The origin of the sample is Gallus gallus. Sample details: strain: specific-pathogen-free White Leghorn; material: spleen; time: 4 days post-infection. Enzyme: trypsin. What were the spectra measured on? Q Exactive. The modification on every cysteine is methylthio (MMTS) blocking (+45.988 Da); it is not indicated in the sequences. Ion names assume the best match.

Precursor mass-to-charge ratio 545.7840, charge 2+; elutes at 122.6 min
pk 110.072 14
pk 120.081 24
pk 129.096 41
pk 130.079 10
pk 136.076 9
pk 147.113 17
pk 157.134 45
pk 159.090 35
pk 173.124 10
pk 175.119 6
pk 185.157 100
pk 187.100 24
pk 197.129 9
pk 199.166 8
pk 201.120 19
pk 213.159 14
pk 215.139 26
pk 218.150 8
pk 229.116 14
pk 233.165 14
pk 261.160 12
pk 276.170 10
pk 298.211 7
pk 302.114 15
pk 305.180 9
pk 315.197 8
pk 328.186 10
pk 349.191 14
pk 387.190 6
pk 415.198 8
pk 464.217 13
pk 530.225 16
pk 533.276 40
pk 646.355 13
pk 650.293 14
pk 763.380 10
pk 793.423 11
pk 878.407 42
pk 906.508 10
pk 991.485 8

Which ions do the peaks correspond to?
ion	m/z
y(1) +K	147.113
y(2) +A	218.150
y(3) +M	349.191
y(4) +D	464.217
y(5) +W	650.293
y(6) +L	763.380
y(7) +D	878.407
y(8) +I	991.485
b(2) +VI	213.159
b(3) +D	328.186
y(2)-NH3	201.120
internal-DLW	415.198
internal-DLWD	530.225
imm. W	159.090

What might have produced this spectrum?
#1 VIDLWDMAK: very strong, 99%
Looks chimeric with: AILFLPMSAK, charge 2, m/z 545.82; its peaks: b(3) 298.211, y(3) 305.180, y(5) 533.276, y(6) 646.355, y(7) 793.423, y(8) 906.508